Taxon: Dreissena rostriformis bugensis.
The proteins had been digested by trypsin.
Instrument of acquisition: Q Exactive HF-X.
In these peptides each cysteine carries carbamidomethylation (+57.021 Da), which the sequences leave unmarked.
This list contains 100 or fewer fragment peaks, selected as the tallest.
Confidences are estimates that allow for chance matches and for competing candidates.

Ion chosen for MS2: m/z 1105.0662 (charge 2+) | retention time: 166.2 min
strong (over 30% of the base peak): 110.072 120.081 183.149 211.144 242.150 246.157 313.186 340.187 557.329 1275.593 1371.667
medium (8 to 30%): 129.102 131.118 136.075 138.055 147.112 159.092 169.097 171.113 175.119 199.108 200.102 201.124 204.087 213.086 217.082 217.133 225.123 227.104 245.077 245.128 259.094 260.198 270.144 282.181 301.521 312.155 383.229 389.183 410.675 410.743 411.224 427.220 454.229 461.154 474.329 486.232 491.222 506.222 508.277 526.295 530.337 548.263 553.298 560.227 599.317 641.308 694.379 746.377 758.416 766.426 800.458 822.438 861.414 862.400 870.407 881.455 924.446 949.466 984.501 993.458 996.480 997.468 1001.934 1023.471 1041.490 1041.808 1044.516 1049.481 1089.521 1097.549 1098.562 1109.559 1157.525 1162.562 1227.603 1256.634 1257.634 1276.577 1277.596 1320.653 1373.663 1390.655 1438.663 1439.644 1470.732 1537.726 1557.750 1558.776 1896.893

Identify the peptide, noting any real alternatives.
IQAPLESVDFIDDYETILK, very strong

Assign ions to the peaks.
immonium F (120.081) | y1-H2O (129.102) | immonium Y (136.075) | y1 (147.112) | b2-NH3 (225.123) | b2 (242.150) | y2 (260.198) | internal APL (282.181) | b3 (313.186) | internal PLE (340.187) | internal APLE (411.224) | internal PLES (427.220) | y4 (474.329) | internal PLESVD (641.308) | y6 (766.426) | y7 (881.455) | y17++ (984.501) | y8 (996.480) | y9 (1109.559) | y10 (1256.634) | y10 isotope (1257.634) | y11 (1371.667) | y12 (1470.732) | y13 (1557.750)

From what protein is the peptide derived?
Uncharacterized protein (DPMN_015663, A0A9D4ND87, Dreissena polymorpha), residues 191 to 209.

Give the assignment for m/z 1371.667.
What appears at m/z 1371.667 is y11, namely the last 11 residues (DFIDDYETILK), charge 1+.

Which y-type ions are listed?
y1, y2, y4, y6, y7, y8, y9, y10, y11, y12, y13 and y17.